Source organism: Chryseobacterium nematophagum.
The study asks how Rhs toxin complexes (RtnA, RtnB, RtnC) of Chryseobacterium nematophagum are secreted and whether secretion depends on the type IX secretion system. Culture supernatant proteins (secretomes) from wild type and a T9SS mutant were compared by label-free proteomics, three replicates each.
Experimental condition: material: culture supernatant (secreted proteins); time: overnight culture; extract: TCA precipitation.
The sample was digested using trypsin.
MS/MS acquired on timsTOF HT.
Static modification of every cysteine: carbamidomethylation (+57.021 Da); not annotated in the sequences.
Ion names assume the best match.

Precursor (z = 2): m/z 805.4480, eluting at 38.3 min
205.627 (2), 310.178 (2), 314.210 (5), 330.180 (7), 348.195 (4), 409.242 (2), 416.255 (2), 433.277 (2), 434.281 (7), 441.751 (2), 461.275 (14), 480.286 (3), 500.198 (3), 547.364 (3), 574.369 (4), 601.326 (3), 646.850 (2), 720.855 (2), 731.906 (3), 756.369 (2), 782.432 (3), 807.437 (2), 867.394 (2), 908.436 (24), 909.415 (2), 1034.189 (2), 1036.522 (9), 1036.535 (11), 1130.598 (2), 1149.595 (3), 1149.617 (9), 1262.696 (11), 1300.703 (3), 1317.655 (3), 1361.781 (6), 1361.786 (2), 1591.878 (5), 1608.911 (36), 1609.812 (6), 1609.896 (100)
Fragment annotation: 310.178: y2 +YK, 409.242: y3 +V, 480.286: y4 +A, 908.436: y8, 1036.535: y9 +K, 1149.617: y10 +I, 1262.696: y11 +I, 1361.781: y12 +V, 731.906: y13++ +T, 348.195: b3 +FTV, 461.275: b4 +I, 574.369: b5 +I, 1130.598: b10, 601.326: b11++ +A, 1300.703: b12 +V, 330.180: b3-H2O, 314.210: internal TVI, 500.198: internal PTDDA
Call: FTVIIKPTDDAVYK
ID confidence: secure
PTMs: none
Chemical formula: C76H120N16O22
Precursor error: +3.2 ppm
Backbone bonds with an ion: 9 of 13
Protein: Biopolymer transporter ExbD (D1631_17605, A0A3M7L7X5)
Protein positions: 131-144
Protein's organism: Chryseobacterium nematophagum
Order not fixed by the main ion series: P7-D10, Y13-K14